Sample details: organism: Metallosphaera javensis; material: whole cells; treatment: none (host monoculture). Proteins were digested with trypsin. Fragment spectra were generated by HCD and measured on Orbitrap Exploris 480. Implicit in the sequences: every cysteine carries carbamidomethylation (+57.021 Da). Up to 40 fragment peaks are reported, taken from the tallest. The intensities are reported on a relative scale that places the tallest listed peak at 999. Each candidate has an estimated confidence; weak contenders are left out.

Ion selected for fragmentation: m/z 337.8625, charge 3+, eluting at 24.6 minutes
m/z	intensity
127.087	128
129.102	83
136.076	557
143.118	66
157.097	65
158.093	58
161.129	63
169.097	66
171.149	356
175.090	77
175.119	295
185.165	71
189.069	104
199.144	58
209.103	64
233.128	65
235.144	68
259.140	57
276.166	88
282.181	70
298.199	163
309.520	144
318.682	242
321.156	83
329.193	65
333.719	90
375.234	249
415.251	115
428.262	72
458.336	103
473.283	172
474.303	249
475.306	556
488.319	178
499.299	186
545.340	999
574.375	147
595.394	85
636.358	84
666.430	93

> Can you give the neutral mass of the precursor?
Neutral mass = 3 × (m/z − 1.00728) = 1010.566 Da.

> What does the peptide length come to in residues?
Residue count: 9.

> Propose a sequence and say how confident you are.
YVIHAVGPR
Confidence in the match: near certain
Alternative assignments: none

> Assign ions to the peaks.
imm. Y at 136.08; y1 at 175.12; y6++ at 318.68; y5 at 499.30; y6 at 636.36; y4 at 428.26; a2 at 235.14; y3 at 329.19; y1-NH3 at 158.09